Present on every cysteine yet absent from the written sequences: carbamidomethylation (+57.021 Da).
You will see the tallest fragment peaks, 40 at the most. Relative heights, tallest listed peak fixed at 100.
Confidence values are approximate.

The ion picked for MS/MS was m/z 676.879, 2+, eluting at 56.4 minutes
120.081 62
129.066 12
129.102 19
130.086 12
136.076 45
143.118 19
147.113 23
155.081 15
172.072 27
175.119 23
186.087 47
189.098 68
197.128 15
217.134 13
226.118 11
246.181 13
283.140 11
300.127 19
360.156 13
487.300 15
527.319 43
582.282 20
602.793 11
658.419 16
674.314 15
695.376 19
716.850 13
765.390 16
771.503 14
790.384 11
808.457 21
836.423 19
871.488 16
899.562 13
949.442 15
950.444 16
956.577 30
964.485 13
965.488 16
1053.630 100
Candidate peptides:
- GGGQPGGALADLIVK (0.99)
Chemical formula: C59H101N17O19 | Theoretical neutral mass: 1351.7460 Da | Explained intensity: 42% | Backbone bonds with an ion: 8 of 14
Assignments:
120.081 62 n/a
129.066 12 n/a
129.102 19 y1-H2O
130.086 12 y1-NH3
136.076 45 n/a
143.118 19 n/a
147.113 23 y1
155.081 15 n/a
172.072 27 b3
175.119 23 n/a
186.087 47 internal-GGA
189.098 68 n/a
197.128 15 n/a
217.134 13 n/a
226.118 11 n/a
246.181 13 y2
283.140 11 internal-GQP
300.127 19 b4
360.156 13 n/a
487.300 15 n/a
527.319 43 y11++
582.282 20 n/a
602.793 11 n/a
658.419 16 y6
674.314 15 n/a
695.376 19 n/a
716.850 13 n/a
765.390 16 n/a
771.503 14 y7
790.384 11 n/a
808.457 21 n/a
836.423 19 n/a
871.488 16 n/a
899.562 13 y9
949.442 15 n/a
950.444 16 n/a
956.577 30 y10
964.485 13 n/a
965.488 16 n/a
1053.630 100 y11

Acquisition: Protein digestion was performed with trypsin. Peptides were fragmented with HCD and the spectra were recorded on Orbitrap Exploris 480.